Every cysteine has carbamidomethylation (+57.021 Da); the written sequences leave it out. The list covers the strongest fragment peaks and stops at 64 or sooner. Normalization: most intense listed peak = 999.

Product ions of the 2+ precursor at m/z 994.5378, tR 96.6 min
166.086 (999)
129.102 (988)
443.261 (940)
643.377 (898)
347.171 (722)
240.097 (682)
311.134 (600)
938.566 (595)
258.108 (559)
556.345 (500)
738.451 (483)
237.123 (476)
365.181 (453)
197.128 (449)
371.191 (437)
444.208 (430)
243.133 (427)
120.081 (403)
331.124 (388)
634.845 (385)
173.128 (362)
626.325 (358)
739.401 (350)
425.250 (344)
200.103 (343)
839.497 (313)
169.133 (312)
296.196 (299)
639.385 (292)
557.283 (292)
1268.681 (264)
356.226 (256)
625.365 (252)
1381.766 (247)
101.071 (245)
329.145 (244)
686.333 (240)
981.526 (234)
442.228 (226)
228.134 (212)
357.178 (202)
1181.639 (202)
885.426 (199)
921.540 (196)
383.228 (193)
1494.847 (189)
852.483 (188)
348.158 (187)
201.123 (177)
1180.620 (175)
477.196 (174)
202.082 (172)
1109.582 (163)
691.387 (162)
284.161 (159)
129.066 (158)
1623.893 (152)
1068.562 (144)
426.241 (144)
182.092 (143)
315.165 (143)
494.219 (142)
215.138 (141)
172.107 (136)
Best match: TVKNLSPVVSNELLEQAF
Confidence: 0.99
Mods: none
Molecular formula: C89H146N22O29
Intensity explained: 80%
Protein match: Paraspeckle component 1 (PSPC1, Q8WXF1)
Protein's organism: Homo sapiens
Neutral mass: 1987.061 Da
Order not fixed by the main ion series: T1-V2, K3-N4, P7-V8, S10-E12
Peak assignments:
imm Q	101.071
imm F	120.081
y1	166.086
int PV-CO	169.133
int QA-CO	172.107
a2	173.128
int PV	197.128
int QA	200.103
b2	201.123
int SN	202.082
int EL-CO	215.138
int NL	228.134
y2	237.123
int EQ-H2O	240.097
int EL	243.133
int EQ	258.108
int SPV	284.161
int PVV	296.196
int EQA-H2O	311.134
int NLS	315.165
int EQA	329.145
int SNE	331.124
y3-H2O	347.171
y3-NH3	348.158
int KNL	356.226
int NEL	357.178
y3	365.181
int LEQ	371.191
int SPVV	383.228
b4-H2O	425.250
int LEQA	442.228
b4	443.261
int SNEL	444.208
y4-NH3	477.196
y4	494.219
b5	556.345
b6-H2O	625.365
b12-NH3++	626.325
b12++	634.845
b6	643.377
b13++	691.387
b8	839.497
b9-NH3	921.540
b9	938.566
b12	1268.681
b13	1381.766
b14	1494.847
b15	1623.893

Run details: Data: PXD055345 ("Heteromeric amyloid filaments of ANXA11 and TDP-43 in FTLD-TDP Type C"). The sample was sourced from Homo sapiens. The sample: material: prefrontal cortex, sarkosyl-insoluble filament extract; clinical group: FTLD-TDP type C; extract: sarkosyl-insoluble, chymotrypsin digest; fraction: 4. Peptides were produced with chymotrypsin as the protease. The peptide ions were fragmented by HCD; the mass spectrometer was Q Exactive Plus.